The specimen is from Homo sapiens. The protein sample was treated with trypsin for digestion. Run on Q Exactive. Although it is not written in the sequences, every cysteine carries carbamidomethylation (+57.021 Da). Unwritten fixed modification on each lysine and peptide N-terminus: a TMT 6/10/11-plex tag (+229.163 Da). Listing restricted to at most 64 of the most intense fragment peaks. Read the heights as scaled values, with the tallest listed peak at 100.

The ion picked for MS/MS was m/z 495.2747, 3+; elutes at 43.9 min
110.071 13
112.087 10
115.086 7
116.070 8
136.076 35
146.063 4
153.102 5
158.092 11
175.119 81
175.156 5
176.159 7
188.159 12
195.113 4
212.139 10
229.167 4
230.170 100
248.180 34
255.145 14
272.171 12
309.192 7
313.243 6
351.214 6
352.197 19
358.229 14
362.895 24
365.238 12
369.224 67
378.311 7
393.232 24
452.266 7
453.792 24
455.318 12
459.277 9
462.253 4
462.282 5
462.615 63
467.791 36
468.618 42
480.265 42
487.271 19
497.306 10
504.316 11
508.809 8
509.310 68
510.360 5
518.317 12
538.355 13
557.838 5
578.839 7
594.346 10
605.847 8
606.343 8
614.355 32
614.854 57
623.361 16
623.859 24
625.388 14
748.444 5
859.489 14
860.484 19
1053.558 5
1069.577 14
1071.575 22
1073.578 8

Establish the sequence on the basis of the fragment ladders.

The neutral mass is 1482.802 Da for the 3+ precursor at m/z 495.2747.

y-ion ladder, read starting at the C-terminus, from H2O plus a proton (19.018):
y1 175.119: +156.101 = R
y2 272.171: +97.052 = P
y3 369.224: +97.053 = P
MH+ exceeds the last y ion by 1114.59, corresponding to an open gap

The b series goes from the N-terminus, and its starting value is a proton (1.007):
b1 393.232: +392.225 = Y with the terminal +229.16
b2 480.265: +87.033 = S

Across the two ladders, b 480.265 to the complement of y 369.224: 635.33 = an open gap

These steps get as far as YS(635.33 Da)PPR, leaving the gaps open.

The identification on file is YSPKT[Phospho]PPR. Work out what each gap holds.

635.33: PK[TMT6plex]T[Phospho], 635.325 by calculation
The whole peptide comes to 1482.800 Da, against 1482.802 measured.

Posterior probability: 0.99
Peaks accounted for: y1 at 175.119, y2 at 272.171, y3 at 369.224, b1 at 393.232, b2 at 480.265, b4++ at 467.791, y1-NH3 at 158.092, y2-NH3 at 255.145, y3-H2O at 351.214, y3-NH3 at 352.197, y6-H3PO4++ at 453.792, y7-H2O at 1073.578, y7-H3PO4++ at 497.306, b2-H2O at 462.253, b4-NH3++ at 459.277, b5-H3PO4++ at 509.310, b6-H3PO4++ at 557.838, a1 at 365.238, a2 at 452.266, precursor-H3PO4+++ at 462.615, internal-PP at 195.113, internal-PK at 455.318, immonium R-NH3 at 112.087, immonium Y at 136.076, cleaved tag at 230.170